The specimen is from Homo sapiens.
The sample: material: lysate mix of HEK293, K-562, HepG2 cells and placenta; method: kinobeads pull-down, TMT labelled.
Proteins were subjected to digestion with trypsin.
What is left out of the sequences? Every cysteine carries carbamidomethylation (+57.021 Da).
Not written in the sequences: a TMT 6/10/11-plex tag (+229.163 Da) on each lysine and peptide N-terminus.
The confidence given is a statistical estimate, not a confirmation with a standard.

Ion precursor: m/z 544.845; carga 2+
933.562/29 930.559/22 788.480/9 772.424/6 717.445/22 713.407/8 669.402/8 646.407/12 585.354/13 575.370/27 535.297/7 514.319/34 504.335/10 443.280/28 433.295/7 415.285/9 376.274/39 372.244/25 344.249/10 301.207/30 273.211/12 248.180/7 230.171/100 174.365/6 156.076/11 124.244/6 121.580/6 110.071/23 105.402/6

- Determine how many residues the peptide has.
  7 residues in total.

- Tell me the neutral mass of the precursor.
  Subtract 1.00728 from the m/z and multiply the result by 2: 1087.675 Da.

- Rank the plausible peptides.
  AAAAAQK
Estimated probability: 0.99

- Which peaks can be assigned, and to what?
  376.27,y1
504.34,y2
575.37,y3
646.41,y4
717.45,y5
788.48,y6
301.21,b1
372.24,b2
443.28,b3
514.32,b4
585.35,b5
713.41,b6
273.21,a1
344.25,a2
415.29,a3
230.17,intact tag

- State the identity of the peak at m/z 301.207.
  It is b1 at m/z 301.207: the first residue (A), charge 1+.

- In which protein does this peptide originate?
  Small ribosomal subunit protein uS15m (MRPS15, P82914), residues 229 to 235 (other genes whose proteins hold it: 1).

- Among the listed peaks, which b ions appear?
  b1, b2, b3, b4, b5 and b6.